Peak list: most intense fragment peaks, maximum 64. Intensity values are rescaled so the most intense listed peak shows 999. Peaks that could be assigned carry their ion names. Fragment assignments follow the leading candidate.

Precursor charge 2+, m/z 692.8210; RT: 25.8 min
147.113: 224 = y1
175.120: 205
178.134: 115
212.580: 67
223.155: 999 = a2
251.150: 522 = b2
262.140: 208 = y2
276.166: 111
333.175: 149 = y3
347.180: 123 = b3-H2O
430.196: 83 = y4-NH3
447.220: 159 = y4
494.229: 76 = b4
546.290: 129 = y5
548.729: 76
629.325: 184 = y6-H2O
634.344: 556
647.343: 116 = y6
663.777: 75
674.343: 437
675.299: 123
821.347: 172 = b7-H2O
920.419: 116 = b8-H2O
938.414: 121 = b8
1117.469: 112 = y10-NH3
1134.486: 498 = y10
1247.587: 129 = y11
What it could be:
1. HINEDETVNADK	almost certain
Molecular formula: C56H89N17O24
Monoisotopic mass: 1383.6266 Da
Mass error: +0.6 ppm
Bond coverage: 9 of 11
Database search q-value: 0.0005
Taxon: Bombyx mori
Measured neutral mass: 1383.627 Da
Order taken from the database: N3-E4, D5-E6

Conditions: Sample: Bombyx mori. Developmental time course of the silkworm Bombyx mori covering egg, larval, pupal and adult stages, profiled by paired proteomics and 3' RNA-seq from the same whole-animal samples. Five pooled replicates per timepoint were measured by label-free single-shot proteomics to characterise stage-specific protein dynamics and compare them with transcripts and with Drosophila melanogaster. Enzyme used for proteolysis: trypsin. Setup: Orbitrap Exploris 480, HCD.